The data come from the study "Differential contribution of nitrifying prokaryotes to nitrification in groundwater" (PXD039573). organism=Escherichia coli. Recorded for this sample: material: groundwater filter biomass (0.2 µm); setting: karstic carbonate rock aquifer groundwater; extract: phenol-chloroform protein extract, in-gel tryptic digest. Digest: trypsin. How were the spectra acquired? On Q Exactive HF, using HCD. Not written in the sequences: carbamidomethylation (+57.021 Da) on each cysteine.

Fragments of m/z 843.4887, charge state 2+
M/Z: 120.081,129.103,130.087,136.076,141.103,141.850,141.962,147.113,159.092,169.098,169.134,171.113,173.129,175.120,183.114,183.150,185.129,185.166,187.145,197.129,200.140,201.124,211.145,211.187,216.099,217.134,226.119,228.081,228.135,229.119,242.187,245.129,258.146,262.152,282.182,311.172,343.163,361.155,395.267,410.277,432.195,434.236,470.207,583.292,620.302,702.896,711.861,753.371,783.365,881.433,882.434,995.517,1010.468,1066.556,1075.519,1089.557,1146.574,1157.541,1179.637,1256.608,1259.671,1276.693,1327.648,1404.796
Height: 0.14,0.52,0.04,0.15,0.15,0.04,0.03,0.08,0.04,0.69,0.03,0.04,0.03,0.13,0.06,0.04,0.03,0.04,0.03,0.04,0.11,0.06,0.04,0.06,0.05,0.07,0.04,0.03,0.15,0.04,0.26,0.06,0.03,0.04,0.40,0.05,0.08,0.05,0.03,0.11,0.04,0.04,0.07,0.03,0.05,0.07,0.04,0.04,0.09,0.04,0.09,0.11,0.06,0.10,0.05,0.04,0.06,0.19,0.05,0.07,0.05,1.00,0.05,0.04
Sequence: PALKPLALVYGEATSR
Estimated probability: 0.99
Chemical formula: C77H128N20O22
Calculated mass: 1684.9512 Da
Matched intensity: 57%
Bonds covered: 12 of 15
Protein match: Carbonic anhydrase 2 (CA2, P00921)
Taxon: Bos taurus
Peptide ends: one end was not made by the enzyme
Residues whose order the peaks leave open: P1-A2, G11-E12, A13-T14
Peak assignments: y1 at 175.120; y2 at 262.152; y4 at 434.236; y6 at 620.302; y7 at 783.365; y8 at 882.434; y9 at 995.517; y10 at 1066.556; y11 at 1179.637; y12 at 1276.693; y13 at 1404.796; y13 2+ at 702.896; b2 at 169.098; b3 at 282.182; b4 at 410.277; y12-NH3 at 1259.671; a2 at 141.103; int. PL-CO at 183.150; int. AL at 185.129; int. PL at 211.145; int. LK at 242.187; int. PLAL at 395.267; imm Y at 136.076